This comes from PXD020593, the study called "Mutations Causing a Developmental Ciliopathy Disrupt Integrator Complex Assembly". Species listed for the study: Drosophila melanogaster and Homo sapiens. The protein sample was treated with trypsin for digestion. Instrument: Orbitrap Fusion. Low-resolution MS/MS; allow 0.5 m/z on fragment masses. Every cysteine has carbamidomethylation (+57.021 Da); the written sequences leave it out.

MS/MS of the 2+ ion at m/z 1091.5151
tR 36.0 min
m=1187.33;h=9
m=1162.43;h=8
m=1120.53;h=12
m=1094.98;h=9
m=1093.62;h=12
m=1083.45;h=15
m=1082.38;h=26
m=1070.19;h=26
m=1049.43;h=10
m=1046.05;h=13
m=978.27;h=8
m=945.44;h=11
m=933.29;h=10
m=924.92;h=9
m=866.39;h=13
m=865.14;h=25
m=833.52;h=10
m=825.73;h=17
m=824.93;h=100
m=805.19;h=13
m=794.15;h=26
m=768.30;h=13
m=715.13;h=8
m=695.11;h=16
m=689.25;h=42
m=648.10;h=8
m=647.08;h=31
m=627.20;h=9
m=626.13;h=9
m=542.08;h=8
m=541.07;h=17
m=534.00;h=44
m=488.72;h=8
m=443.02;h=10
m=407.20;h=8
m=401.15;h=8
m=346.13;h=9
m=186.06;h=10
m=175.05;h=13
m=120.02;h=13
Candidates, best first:
1. [Gln->pyro-Glu]-QFCDLFALAAEEDTTVGRR (secure)
Modified residues: cyclisation to pyroglutamate on the N-terminus
Chemical formula: C94H144N26O32S
Error: -0.2 ppm
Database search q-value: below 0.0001
Protein: Integrator complex subunit 3 (IntS3, Q7PLS8)
Observed mass: 2181.016 Da
Annotated peaks:
y1 175.05
y6 689.25
y8 933.29
y14(2+) 768.30
y15(2+) 824.93
b4 534.00
b5 647.08
b6 794.15
b7 865.14
b8 978.27
b9 1049.43
y11-17 1187.33
precursor-18(2+) 1082.38
Imm-F 120.02
b5 iso1 648.10